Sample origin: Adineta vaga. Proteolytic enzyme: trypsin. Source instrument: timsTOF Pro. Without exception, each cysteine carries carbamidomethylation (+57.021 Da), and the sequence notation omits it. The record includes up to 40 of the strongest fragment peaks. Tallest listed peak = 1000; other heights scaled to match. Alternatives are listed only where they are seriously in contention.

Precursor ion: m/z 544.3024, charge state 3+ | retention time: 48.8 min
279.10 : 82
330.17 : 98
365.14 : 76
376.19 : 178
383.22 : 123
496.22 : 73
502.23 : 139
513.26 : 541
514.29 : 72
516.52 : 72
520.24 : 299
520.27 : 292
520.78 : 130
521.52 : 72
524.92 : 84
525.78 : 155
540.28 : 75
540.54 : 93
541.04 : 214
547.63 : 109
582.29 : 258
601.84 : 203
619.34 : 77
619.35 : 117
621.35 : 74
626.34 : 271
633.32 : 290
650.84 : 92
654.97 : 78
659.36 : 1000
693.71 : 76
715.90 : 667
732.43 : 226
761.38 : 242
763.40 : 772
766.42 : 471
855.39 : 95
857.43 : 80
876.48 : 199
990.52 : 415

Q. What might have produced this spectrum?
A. VTIDIVNLHLHSNR [highly likely]

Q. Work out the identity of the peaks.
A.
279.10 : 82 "unassigned"
330.17 : 98 "internal-TID"
365.14 : 76 "unassigned"
376.19 : 178 "y3"
383.22 : 123 "unassigned"
496.22 : 73 "y4-NH3"
502.23 : 139 "unassigned"
513.26 : 541 "y4"
514.29 : 72 "unassigned"
516.52 : 72 "unassigned"
520.24 : 299 "unassigned"
520.27 : 292 "unassigned"
520.78 : 130 "unassigned"
521.52 : 72 "unassigned"
524.92 : 84 "unassigned"
525.78 : 155 "unassigned"
540.28 : 75 "unassigned"
540.54 : 93 "unassigned"
541.04 : 214 "unassigned"
547.63 : 109 "unassigned"
582.29 : 258 "unassigned"
601.84 : 203 "y10 2+"
619.34 : 77 "unassigned"
619.35 : 117 "b11-H2O 2+"
621.35 : 74 "unassigned"
626.34 : 271 "y5"
633.32 : 290 "unassigned"
650.84 : 92 "y11-NH3 2+"
654.97 : 78 "unassigned"
659.36 : 1000 "y11 2+"
693.71 : 76 "unassigned"
715.90 : 667 "y12 2+"
732.43 : 226 "unassigned"
761.38 : 242 "unassigned"
763.40 : 772 "y6"
766.42 : 471 "y13 2+"
855.39 : 95 "unassigned"
857.43 : 80 "unassigned"
876.48 : 199 "y7"
990.52 : 415 "y8"

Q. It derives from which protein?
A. polynucleotide adenylyltransferase (EDS130_LOCUS29523, A0A814A6V7, Adineta ricciae), residues 421 to 434 (shared; other genes: 9).

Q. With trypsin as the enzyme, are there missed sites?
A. No site was missed.